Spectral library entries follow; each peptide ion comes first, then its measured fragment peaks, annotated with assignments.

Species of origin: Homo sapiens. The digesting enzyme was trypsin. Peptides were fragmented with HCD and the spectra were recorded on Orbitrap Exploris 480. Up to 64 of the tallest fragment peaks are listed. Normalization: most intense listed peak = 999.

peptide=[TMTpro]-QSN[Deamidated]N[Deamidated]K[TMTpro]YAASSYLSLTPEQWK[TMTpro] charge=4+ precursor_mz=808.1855
110.071/200 | 120.080/286 | 136.075/509 "immonium Y" | 159.091/203 "immonium W" | 173.128/76 | 175.119/92
197.128/58 "int LT-H2O" | 199.107/91 "int TP" | 215.138/77 "int LT" | 227.102/213 "int PE" | 230.170/249 | 232.177/63
233.180/110 | 305.214/264 "whole tag" | 321.209/71 | 323.224/326 | 355.160/141 "int PEQ" | 374.227/77
388.288/99 | 404.283/58 | 418.299/60 | 433.272/66 "b1" | 440.282/75 | 449.245/55
450.317/63 | 451.319/999 "y1" | 472.925/81 | 496.280/255 "y5²⁺" | 496.605/64 | 508.341/79
564.403/111 | 565.364/141 | 591.833/237 "b5²⁺" | 603.376/75 | 611.349/109 | 635.334/106 "b3"
637.398/379 "y2" | 660.027/113 | 673.365/174 "b6²⁺" | 693.049/69 | 693.442/112 | 694.404/70 "y9-H2O²⁺"
696.422/62 | 708.882/240 "b7²⁺" | 716.462/60 | 744.402/209 "b8²⁺" | 748.428/119 "y3-NH3" | 750.359/91 "b4"
765.456/146 "y3" | 776.435/103 | 787.917/93 "b9²⁺" | 822.428/311 "b10-H2O²⁺" | 831.433/298 "b10²⁺" | 894.497/90 "y4"
898.966/167 "y13-NH3²⁺" | 903.959/165 "b11-H2O²⁺" | 912.466/64 | 912.965/247 "b11²⁺" | 969.512/137 "b12²⁺" | 991.552/518 "y5"
1004.017/315 "b13-H2O²⁺" | 1013.023/165 "b13²⁺" | 1060.562/61 "b14-H2O²⁺" | 1092.599/68 "y6"
Match probability: 0.90
Other possibilities: [TMTpro]-Q[Deamidated]SNN[Deamidated]K[TMTpro]YAASSYLSLTPEQWK[TMTpro] (confidence 0.05)

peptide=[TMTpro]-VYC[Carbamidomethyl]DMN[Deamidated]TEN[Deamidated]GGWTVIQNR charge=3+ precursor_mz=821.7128
110.071/55 | 120.080/62 | 136.075/202 "immonium Y" | 159.091/350 "immonium W" | 171.076/92 | 173.128/34 "int TV-CO"
175.118/180 "y1" | 189.086/83 "int N[Deamidated]T-CO" | 199.071/57 "int N[Deamidated]T-H2O" | 200.055/56 | 201.123/32 "int TV" | 217.081/52 "int N[Deamidated]T"
219.079/36 | 230.170/60 | 233.180/45 | 242.149/32 "int IQ" | 244.107/30 "int GW" | 272.135/73 "y2-NH3"
276.064/81 "int C[Carbamidomethyl]D" | 289.161/127 "y2" | 305.214/108 "whole tag" | 323.224/84 | 328.113/50 | 341.108/35
348.119/39 "int MN[Deamidated]T" | 376.287/108 "a1" | 400.193/60 "y3-NH3" | 404.282/530 "b1" | 417.219/276 "y3" | 439.127/52 "int YC[Carbamidomethyl]D"
440.281/41 | 451.319/113 | 499.193/41 | 513.277/34 "y4-NH3" | 530.303/419 "y4" | 539.349/30 "a2"
564.404/31 | 567.345/328 "b2" | 600.343/35 | 629.371/260 "y5" | 636.366/59 | 699.381/51 "a3"
727.375/139 "b3" | 730.419/549 "y6" | 841.400/35 | 842.401/999 "b4" | 916.497/125 "y7" | 945.447/57 "a5"
973.441/249 "b5" | 973.520/177 "y8" | 990.468/57 | 1029.531/41 | 1030.540/294 "y9" | 1088.469/137 "b6"
1128.537/51 "y10-NH3" | 1145.569/348 "y10" | 1171.504/49 "b7-H2O" | 1189.516/83 "b7" | 1256.601/53 "y11-H2O" | 1274.611/212 "y11"
1318.558/60 "b8" | 1375.659/38 "y12" | 1490.698/44 | 1547.628/31 "b11"
Match probability: 0.99

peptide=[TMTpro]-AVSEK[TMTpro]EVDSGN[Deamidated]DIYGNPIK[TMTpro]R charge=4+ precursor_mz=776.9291
110.071/84 | 120.081/215 | 136.076/164 "immonium Y" | 155.081/125 | 171.076/248 | 175.119/426 "y1"
226.118/94 | 230.170/389 | 232.176/107 | 233.180/161 | 264.658/88 | 272.160/607
288.203/397 | 305.214/282 "whole tag" | 323.224/325 | 329.181/112 | 362.236/240 | 376.251/185 "b1"
388.288/107 | 442.229/999 | 451.319/241 | 474.231/159 | 475.319/177 "b2" | 490.294/251
546.321/83 | 562.351/134 "b3" | 603.342/526 | 626.872/159 "b6²⁺" | 632.888/313 "y8²⁺" | 662.325/153
676.405/82 "b7²⁺" | 690.401/314 "y9²⁺" | 706.376/144 | 733.920/251 "b8²⁺" | 749.417/87 | 755.729/141
759.432/187 | 772.681/154 "precursor-NH3⁴⁺" | 819.942/199 "y12²⁺" | 828.422/114 | 863.456/151 "b11²⁺" | 877.457/180 "y13²⁺"
885.437/122 | 920.972/238 "b12²⁺" | 959.185/151 | 963.492/93 | 964.491/108 | 977.192/83
977.520/177 "b13²⁺" | 981.864/121 | 982.195/428 | 992.527/109 | 1019.563/98 | 1046.554/86
1047.562/116 | 1082.559/90 | 1083.563/165 | 1110.555/118 | 1111.562/248 | 1379.798/85 "y9"
1391.715/88 | 1392.224/172 | 1394.725/135 | 1395.728/139
Match probability: 0.98

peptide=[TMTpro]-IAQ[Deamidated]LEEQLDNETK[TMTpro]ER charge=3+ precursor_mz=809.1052
110.071/82 | 116.070/32 | 120.080/165 | 136.075/127 | 138.054/54 | 158.092/32 "y1-NH3"
175.119/224 "y1" | 185.091/42 | 230.170/234 | 232.176/34 | 233.179/66 | 245.123/33
304.160/66 "y2" | 305.214/192 "whole tag" | 323.224/243 | 388.287/94 | 390.301/72 "a1" | 404.280/55
418.298/166 "b1" | 430.753/36 | 451.319/258 | 452.281/43 | 489.332/82 "b2" | 540.801/146 "y6²⁺"
564.400/36 | 618.378/133 "b3" | 696.367/40 | 731.460/114 "b4" | 755.418/37 | 769.398/45
776.934/168 | 777.436/999 "int NETK[TMTpro]" | 784.462/50 | 803.468/53 | 837.502/38 "y4" | 840.439/46
849.466/37 | 860.506/95 "b5" | 963.510/33 | 989.540/61 "b6" | 1004.508/106 "y14²⁺" | 1024.557/47
1080.594/93 "y6" | 1099.069/32 | 1101.577/43 | 1102.590/45 | 1117.604/42 "b7" | 1126.595/34
1127.069/43 | 1132.640/60 | 1133.584/140 | 1134.577/235 | 1138.639/34 | 1195.614/53 "y7"
1308.693/55 "y8" | 1345.707/41 "b9" | 1392.729/123 | 1393.728/132 | 1395.731/79 | 1396.743/138
1457.723/33 | 1460.742/34 | 1461.730/39 | 1462.740/61
Match probability: 0.99